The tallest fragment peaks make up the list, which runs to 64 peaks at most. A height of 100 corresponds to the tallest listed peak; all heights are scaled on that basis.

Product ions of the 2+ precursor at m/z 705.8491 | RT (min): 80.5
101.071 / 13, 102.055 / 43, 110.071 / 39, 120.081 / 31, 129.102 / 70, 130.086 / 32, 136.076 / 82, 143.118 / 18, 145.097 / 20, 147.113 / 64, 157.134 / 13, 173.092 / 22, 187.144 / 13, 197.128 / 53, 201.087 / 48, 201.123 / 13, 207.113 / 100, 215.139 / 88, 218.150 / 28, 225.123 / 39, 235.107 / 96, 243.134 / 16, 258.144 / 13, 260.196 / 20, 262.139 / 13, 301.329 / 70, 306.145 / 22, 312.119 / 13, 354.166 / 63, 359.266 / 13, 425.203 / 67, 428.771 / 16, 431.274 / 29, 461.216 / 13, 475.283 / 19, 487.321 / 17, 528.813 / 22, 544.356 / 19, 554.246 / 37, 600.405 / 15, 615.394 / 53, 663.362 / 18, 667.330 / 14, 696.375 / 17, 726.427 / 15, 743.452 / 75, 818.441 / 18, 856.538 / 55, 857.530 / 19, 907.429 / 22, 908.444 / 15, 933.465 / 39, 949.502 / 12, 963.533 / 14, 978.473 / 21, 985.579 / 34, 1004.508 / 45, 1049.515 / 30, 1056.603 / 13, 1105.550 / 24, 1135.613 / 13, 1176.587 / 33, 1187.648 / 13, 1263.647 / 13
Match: AYATADCDLGAVLK (near certain)
Monoisotopic mass: 1409.6861 Da | Error: -1.7 ppm | Backbone bonds with an ion: 10 of 13 | From protein: Pyruvate dehydrogenase protein X component, mitochondrial (Pdhx, Q8BKZ9) | Residues: 301-314 | Organism: Mus musculus | Neutral mass: 1409.684 Da | Peptide ends: one end was not made by the enzyme | Order not fixed by the main ion series: A1-Y2, C7-D8, G10-A11
Explained peaks: 147.11 -> y1, 260.20 -> y2, 359.27 -> y3, 487.32 -> y5, 600.41 -> y6, 818.44 -> y8, 933.47 -> y9, 1004.51 -> y10, 1105.55 -> y11, 1176.59 -> y12, 235.11 -> b2, 306.15 -> b3, 129.10 -> y1-H2O, 130.09 -> y1-NH3, 207.11 -> a2, 136.08 -> immonium Y

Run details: The sample was sourced from Mus musculus. Sample conditions: strain: C57BL/10J; extract: SDS lysate, MED FASP LysC and trypsin digest. Proteins were cut into peptides with trypsin. Acquired on Q Exactive HF with HCD.